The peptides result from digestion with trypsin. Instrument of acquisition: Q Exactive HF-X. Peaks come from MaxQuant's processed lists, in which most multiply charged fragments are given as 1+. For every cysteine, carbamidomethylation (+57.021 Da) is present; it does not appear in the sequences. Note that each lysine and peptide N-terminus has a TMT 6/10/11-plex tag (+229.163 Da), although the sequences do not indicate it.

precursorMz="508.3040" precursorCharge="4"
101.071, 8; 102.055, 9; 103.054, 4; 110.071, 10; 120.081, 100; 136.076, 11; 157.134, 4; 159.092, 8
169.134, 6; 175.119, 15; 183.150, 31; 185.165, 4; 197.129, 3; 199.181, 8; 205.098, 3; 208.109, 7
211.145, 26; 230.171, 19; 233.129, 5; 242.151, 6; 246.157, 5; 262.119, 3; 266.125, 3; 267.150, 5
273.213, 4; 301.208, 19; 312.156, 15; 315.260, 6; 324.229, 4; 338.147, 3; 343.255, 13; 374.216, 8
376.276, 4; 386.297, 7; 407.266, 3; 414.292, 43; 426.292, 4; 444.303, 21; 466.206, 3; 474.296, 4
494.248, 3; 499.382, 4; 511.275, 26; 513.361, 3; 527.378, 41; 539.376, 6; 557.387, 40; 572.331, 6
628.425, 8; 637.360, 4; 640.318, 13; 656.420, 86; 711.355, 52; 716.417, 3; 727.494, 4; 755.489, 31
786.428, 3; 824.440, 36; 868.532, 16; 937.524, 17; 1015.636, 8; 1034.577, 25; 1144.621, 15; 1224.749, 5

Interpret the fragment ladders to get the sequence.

Precursor: m/z 508.3040; charge: 4+; neutral mass: 2029.187 Da.

y-ion series, C-terminus onward, starting at 19.018 (water plus a proton):
y1 175.119: +156.101 = R
y2 246.157: +71.038 = A
y3 374.216: +128.059 = Q
y4 511.275: +137.059 = H
y5 640.318: +129.043 = E
y6 711.355: +71.037 = A
y7 824.440: +113.085 = L/I
y8 937.524: +113.084 = L/I
y9 1034.577: +97.053 = P
MH+ exceeds the last y ion by 995.62, corresponding to unidentified residues

b ladder as read from the N-terminus, with a proton (1.007) as the base:
b1 301.208: +300.201 = A with the terminal +229.16
b2 414.292: +113.084 = L/I
b3 527.378: +113.086 = L/I
b4 656.420: +129.042 = E
b5 755.489: +99.069 = V

Joining the ladders at b 755.489 and y 1034.577: 241.14 = a gap that could be L/I + Q

Partial sequence: ALLEV[gap 241.14]PLLAEHQAR. L is written for L/I.

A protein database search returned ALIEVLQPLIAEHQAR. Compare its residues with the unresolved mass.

The gap of 241.14 is LQ, calculated 241.143.
Total: 2029.189 Da calculated, 2029.187 Da from the precursor.

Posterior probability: 99%
Annotation:
- 656.420: b4+
- 711.355: y6+
- 414.292: b2+
- 527.378: b3+
- 824.440: y7+
- 183.150: internal PL-CO
- 755.489: b5+
- 211.145: internal PL
- 511.275: y4+
- 1034.577: y9+
- 301.208: b1+
- 230.171: tag ion
- 937.524: y8+
- 175.119: y1+
- 1144.621: y10-H2O+
- 640.318: y5+
- 110.071: H immonium
- 102.055: E immonium
- 101.071: Q immonium
- 628.425: a4+
- 374.216: y3+
- 386.297: a2+
- 242.151: internal LQ
- 246.157: y2+
- 273.213: a1+
- 324.229: internal PLI
- 727.494: a5+
- 499.382: a3+
- 494.248: y4-NH3+
- 266.125: internal HQ
- 338.147: internal AEH
- 466.206: internal AEHQ